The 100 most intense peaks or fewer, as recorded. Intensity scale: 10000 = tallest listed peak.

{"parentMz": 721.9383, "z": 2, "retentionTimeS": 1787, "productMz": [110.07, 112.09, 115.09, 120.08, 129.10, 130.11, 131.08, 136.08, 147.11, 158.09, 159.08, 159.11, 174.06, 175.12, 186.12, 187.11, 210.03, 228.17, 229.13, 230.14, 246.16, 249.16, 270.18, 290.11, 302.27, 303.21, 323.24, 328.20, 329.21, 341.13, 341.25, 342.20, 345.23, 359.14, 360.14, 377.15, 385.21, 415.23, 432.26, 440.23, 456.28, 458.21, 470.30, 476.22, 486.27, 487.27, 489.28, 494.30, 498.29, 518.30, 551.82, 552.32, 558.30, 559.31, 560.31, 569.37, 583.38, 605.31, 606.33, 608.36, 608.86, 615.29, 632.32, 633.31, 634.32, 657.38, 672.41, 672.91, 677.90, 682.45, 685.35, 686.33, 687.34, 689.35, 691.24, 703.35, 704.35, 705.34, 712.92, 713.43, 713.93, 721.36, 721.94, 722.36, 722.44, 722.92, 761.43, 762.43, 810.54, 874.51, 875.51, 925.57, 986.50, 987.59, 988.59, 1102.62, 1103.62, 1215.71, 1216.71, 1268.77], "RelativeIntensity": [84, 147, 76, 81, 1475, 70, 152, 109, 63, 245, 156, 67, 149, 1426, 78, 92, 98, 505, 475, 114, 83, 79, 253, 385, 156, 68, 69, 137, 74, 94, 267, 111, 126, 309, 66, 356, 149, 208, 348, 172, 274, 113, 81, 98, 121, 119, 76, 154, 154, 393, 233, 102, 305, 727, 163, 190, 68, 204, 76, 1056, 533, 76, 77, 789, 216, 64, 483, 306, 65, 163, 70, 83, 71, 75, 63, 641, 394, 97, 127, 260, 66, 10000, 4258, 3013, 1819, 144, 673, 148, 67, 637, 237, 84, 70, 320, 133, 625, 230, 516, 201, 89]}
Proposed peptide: VKIDILKDSQKR
Certainty: very strong, 99%
Elemental formula: C63H115N19O19
Calculated mass: 1441.8617 Da
Mass error: +0.3 ppm
Bonds covered: 10 of 11
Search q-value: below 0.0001
Source protein: Extrinsic protein in photosystem II (Esi_0099_0089, D8LUC2)
Taxon: Ectocarpus siliculosus
Precursor neutral mass: 1441.862 Da
Residues the ladder does not order: S9-Q10
What each peak is: 175.12 (y1), 303.21 (y2), 518.30 (y4), 761.43 (y6), 874.51 (y7), 987.59 (y8), 494.30 (y8++), 1102.62 (y9), 551.82 (y9++), 1215.71 (y10), 608.36 (y10++), 672.41 (y11++), 228.17 (b2), 341.25 (b3), 456.28 (b4), 569.37 (b5), 682.45 (b6), 810.54 (b7), 925.57 (b8), 1268.77 (b11), 158.09 (y1-NH3), 323.24 (b3-H2O), 498.29 (b9-NH3++), 713.43 (parent-NH3++), 721.94 (parent++), 342.20 (internal-IDI), 470.30 (internal-KIDI), 112.09 (imm. R-NH3), 552.32 (y9++ isotope), 608.86 (y10++ isotope), 672.91 (y11++ isotope), 722.44 (parent++ isotope), 762.43 (y6 isotope), 875.51 (y7 isotope), 988.59 (y8 isotope), 1103.62 (y9 isotope), 1216.71 (y10 isotope)

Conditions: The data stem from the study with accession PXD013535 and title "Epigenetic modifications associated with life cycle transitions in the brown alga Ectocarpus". The biological material was derived from Ectocarpus siliculosus. Sample conditions: strain: Ec32; material: histones from isolated nuclei; extract: acid-extracted histones, SDS-PAGE gel band, protease digest. The peptides result from digestion with trypsin. The spectra come from Q Exactive HF-X, and fragmentation was by HCD.